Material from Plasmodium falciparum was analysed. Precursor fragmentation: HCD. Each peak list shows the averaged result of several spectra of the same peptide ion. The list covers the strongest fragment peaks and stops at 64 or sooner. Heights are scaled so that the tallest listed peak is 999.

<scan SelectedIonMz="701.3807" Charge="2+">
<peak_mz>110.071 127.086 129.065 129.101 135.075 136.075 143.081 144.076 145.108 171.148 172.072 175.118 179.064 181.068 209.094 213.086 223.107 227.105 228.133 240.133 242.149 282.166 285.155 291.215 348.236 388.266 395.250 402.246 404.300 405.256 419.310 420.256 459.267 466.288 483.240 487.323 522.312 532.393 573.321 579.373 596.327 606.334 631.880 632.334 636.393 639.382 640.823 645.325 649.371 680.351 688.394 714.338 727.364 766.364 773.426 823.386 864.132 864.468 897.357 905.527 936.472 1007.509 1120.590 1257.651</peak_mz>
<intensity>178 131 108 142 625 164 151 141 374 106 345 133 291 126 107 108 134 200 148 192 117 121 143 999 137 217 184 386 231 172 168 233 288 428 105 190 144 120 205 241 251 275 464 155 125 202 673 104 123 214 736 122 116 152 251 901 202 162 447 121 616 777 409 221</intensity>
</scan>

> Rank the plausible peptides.
[+144.1021]-HLALGC[+57.0215]FGLNR (prob. 99%)

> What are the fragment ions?
175.118 y(1)
402.246 y(3)
459.267 y(4)
606.334 y(5)
766.364 y(6)
823.386 y(7)
936.472 y(8)
1007.509 y(9)
1120.590 y(10)
282.166 b(1)
395.250 b(2)
466.288 b(3)
579.373 b(4)
636.393 b(5)
242.149 ALG internal
285.155 GLN internal
110.071 imm(H)
145.108 tag ion

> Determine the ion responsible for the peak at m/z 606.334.
m/z 606.334 is labelled y(5), which refers to the last 5 residues (FGLNR), charge 1+.